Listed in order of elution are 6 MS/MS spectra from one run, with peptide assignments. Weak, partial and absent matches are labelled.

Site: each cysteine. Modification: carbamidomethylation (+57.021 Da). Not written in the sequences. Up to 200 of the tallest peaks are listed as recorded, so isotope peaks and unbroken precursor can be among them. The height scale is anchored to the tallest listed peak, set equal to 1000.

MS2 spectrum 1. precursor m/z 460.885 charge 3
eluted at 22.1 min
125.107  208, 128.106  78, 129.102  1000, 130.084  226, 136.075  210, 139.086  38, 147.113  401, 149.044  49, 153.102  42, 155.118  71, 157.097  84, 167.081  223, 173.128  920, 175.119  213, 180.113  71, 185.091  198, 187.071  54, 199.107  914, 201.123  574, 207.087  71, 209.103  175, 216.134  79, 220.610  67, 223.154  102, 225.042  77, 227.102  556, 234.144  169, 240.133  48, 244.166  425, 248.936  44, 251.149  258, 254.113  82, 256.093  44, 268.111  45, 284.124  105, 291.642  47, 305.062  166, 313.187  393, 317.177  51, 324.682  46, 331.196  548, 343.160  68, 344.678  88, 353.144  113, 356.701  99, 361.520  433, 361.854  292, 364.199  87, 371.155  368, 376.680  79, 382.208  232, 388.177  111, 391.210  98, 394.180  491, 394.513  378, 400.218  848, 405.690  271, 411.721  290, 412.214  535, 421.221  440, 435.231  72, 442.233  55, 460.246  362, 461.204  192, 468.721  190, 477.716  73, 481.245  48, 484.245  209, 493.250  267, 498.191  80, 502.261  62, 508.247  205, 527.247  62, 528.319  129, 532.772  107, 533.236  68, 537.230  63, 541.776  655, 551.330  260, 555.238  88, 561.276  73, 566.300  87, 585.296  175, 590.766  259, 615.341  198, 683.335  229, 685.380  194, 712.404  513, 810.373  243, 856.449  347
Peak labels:
129.102,y1-H2O
130.084,y1-NH3
147.113,y1
157.097,y3-H2O++
167.081,internal-SP-H2O
173.128,a2
185.091,internal-SP
187.071,internal-EG
199.107,internal-PE-CO
201.123,b2
216.134,y2-H2O
227.102,internal-PE
234.144,y2
284.124,internal-PEG
313.187,y3-H2O
331.196,y3
356.701,y7-H3PO4++
371.155,internal-SPEG
394.180,y11+++
394.513,y11+++ isotope
400.218,y4-H3PO4
405.690,y7++
442.233,b9++
477.716,y9++
484.245,b5
493.250,y10-H3PO4++
498.191,y4
528.319,y5-H3PO4
533.236,y10-H2O++
541.776,y11-H3PO4++
555.238,internal-PEGSPS
585.296,y12-H3PO4++
590.766,y11++
615.341,y6-H3PO4
712.404,y7-H3PO4
810.373,y7
856.449,y9-H3PO4
Proposed sequence: LSPEGSPSKS(+79.97)PSK
Estimated probability: 0.98
Cleavages seen: 8 of 12
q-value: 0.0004
Measured neutral mass: 1379.633 Da
Termini: one end was not made by the enzyme

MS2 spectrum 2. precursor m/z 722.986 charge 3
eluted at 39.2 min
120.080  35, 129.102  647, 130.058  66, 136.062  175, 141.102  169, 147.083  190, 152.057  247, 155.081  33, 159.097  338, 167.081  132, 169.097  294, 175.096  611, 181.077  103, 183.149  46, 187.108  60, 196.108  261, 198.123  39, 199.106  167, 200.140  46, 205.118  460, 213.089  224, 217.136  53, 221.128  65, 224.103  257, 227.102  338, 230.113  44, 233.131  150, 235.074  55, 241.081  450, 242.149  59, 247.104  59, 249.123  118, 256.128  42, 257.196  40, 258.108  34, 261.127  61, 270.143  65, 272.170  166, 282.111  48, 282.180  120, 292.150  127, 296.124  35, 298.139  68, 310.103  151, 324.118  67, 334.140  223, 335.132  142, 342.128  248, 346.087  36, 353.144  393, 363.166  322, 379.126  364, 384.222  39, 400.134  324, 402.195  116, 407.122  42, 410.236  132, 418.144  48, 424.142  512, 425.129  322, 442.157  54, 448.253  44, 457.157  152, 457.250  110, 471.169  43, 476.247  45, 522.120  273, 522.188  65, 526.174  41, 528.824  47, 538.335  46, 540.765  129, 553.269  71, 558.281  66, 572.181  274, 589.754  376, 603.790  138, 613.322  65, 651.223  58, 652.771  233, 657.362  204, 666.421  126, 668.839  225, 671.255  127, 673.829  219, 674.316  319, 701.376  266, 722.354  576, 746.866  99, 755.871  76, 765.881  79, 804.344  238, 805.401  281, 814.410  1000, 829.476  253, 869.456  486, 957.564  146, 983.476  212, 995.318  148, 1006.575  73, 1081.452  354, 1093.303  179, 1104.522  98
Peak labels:
187.108,y2-H2O
205.118,y2
230.113,a2
241.081,b2-NH3
258.108,b2
282.180,internal-PAL
292.150,y3
324.118,internal-DPE-H2O
342.128,internal-DPE
346.087,internal-DDD
402.195,y4-H2O
410.236,internal-PALQ
442.157,b4-H3PO4
457.157,internal-DPED
522.120,b4-H2O
528.824,y10++
572.181,internal-PEDDD
701.376,y7
765.881,y14++
805.401,y15-H2O++
814.410,y15++
829.476,y8
957.564,y9
1093.303,b9-H2O
Proposed sequence: QES(+79.97)DPEDDDVKKPALQSSV
Estimated probability: 0.90
Cleavages seen: 9 of 18
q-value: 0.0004
Measured neutral mass: 2165.936 Da
Termini: one end was not made by the enzyme

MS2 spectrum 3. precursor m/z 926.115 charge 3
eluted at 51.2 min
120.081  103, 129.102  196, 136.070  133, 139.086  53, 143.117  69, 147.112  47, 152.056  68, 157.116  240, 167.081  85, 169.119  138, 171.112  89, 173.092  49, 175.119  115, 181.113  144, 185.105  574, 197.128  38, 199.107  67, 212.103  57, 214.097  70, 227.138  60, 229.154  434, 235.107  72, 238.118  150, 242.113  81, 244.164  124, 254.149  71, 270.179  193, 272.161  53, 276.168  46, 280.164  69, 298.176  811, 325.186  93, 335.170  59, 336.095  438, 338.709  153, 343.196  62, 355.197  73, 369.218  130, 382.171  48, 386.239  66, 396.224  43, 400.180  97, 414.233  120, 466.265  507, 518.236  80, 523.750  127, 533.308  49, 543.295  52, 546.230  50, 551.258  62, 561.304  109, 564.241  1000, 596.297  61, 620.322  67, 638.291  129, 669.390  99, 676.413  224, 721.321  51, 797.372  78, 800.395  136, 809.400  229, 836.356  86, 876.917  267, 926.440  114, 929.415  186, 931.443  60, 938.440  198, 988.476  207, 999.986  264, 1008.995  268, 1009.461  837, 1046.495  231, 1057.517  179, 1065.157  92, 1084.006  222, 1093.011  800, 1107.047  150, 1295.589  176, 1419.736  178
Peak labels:
120.081,imm(F)
143.117,a2
171.112,b2
229.154,y2
244.164,a3
254.149,b3-H2O
272.161,b3
298.176,y3-H3PO4
325.186,b4-H2O
336.095,internal-PAS(+79.97)
343.196,b4
386.239,a5
396.224,b5-H2O
400.180,internal-NPTS
414.233,b5
466.265,y5-H3PO4
533.308,a6
543.295,b6-H2O
546.230,y5-H2O
551.258,internal-PTSQH
561.304,b6
564.241,y5
620.322,b12++
800.395,b15-H2O++
809.400,b15++
999.986,b19-H2O++
1008.995,b19++
1057.517,b20++
1107.047,b21++
Proposed sequence: GITAAFKPTSQHYTNPTSNPVPAS(+79.97)PI
Estimated probability: 0.99
Cleavages seen: 11 of 25
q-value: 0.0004
Measured neutral mass: 2775.323 Da
Termini: one end was not made by the enzyme

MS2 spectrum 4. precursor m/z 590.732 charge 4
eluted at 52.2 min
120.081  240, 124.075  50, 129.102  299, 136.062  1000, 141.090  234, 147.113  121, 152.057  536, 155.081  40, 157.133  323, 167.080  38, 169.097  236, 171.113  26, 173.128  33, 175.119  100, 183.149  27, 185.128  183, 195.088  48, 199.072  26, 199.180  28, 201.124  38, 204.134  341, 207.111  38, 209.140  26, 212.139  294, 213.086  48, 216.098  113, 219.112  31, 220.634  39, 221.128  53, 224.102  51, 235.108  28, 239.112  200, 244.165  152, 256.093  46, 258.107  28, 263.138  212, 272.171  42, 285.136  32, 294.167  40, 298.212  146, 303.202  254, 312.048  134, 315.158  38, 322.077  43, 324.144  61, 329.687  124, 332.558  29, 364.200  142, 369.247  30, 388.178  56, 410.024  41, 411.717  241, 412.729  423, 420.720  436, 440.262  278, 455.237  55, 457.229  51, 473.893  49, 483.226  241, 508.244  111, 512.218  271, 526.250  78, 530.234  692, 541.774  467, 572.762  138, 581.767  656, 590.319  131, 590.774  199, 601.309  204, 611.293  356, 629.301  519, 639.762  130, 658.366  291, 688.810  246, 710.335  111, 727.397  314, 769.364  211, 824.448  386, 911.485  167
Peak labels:
120.081,imm(F)
129.102,y1-H2O
147.113,y1
204.134,y2
220.634,y4++
239.112,b2
258.107,internal-GEA
263.138,y7+++
294.167,y5++
303.202,y3
315.158,b6++
329.687,y6++
440.262,y4
455.237,internal-AFHV
457.229,y9-H3PO4++
512.218,b5-H2O
530.234,b5
601.309,a6
611.293,b6-H2O
629.301,b6
658.366,y6
769.364,b8-H3PO4
Proposed sequence: HTFSGVAS(+79.97)VES(+79.97)SS(+79.97)GEAFHVGK
Estimated probability: 0.50
Alternatives: HTFSGVASVES(+79.97)S(+79.97)S(+79.97)GEAFHVGK [0.25]; HTFSGVAS(+79.97)VESS(+79.97)S(+79.97)GEAFHVGK [0.20]
Localization is not certain.
Measured neutral mass: 2358.899 Da

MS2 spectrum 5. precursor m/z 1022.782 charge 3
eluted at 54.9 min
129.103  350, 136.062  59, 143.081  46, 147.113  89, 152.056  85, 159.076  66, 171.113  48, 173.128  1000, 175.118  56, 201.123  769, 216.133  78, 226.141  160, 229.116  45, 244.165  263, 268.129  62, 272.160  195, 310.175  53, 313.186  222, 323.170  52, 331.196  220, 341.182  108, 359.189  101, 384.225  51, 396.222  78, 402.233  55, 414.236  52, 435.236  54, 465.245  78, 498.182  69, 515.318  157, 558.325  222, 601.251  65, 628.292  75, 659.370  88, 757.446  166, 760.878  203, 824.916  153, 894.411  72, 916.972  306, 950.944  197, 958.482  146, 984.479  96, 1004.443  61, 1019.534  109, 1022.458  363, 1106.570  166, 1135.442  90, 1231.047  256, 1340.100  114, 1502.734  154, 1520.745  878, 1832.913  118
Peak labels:
129.103,y1-H2O
147.113,y1
159.076,internal-AS
173.128,a2
201.123,b2
216.133,internal-SK
229.116,internal-DL
244.165,y2
272.160,b3
313.186,y3-H2O
331.196,y3
341.182,b4-H2O
359.189,b4
384.225,y4-H2O
402.233,y4
414.236,internal-SKPT
515.318,y5
757.446,y7
760.878,y14++
824.916,y15++
916.972,y17++
958.482,y18-H3PO4++
1019.534,y9
1106.570,y10
1502.734,y14-H2O
1520.745,y14
1832.913,y17
Proposed sequence: SLASMNSDCST(+79.97)PSKPTSESFDLELASPK
Estimated probability: 0.80
Alternatives: SLASMNS(+79.97)DCSTPSKPTSESFDLELASPK [0.10]; SLASMNSDCS(+79.97)TPSKPTSESFDLELASPK [0.05]
Localization is not certain.
Measured neutral mass: 3065.324 Da

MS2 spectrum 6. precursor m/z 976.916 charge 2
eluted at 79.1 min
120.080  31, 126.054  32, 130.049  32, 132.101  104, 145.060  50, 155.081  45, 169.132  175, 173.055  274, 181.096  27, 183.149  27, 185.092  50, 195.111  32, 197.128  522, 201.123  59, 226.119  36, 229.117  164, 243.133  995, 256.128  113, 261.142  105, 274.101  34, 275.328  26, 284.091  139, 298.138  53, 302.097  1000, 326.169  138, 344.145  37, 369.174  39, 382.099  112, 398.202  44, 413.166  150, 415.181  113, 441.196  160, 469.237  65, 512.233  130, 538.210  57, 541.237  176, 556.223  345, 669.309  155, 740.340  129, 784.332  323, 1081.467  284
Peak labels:
132.101,y1
145.060,a2
169.132,internal-PV-CO
173.055,b2
197.128,internal-PV
201.123,internal-VE-CO
229.117,internal-VE
243.133,y2-H2O
261.142,y2
274.101,a3
302.097,b3
326.169,internal-PVE
344.145,internal-VED
382.099,internal-S(+79.97)DV
415.181,b4
441.196,internal-PVED
512.233,b5
556.223,internal-PVEDD
669.309,internal-PVEDDI
740.340,b7
Proposed sequence: DGELPVEDDIDLS(+79.97)DVEL
Estimated probability: 0.90
Cleavages seen: 7 of 16
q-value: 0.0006
Measured neutral mass: 1951.817 Da
Termini: one end was not made by the enzyme

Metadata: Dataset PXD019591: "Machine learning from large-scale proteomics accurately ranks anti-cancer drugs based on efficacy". Sample species: Homo sapiens. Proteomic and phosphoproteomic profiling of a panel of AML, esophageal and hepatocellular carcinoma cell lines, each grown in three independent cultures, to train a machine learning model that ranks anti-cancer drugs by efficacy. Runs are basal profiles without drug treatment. Conditions of this sample: material: cancer cell line. Proteolytic enzyme: trypsin. The data come from Q Exactive Plus.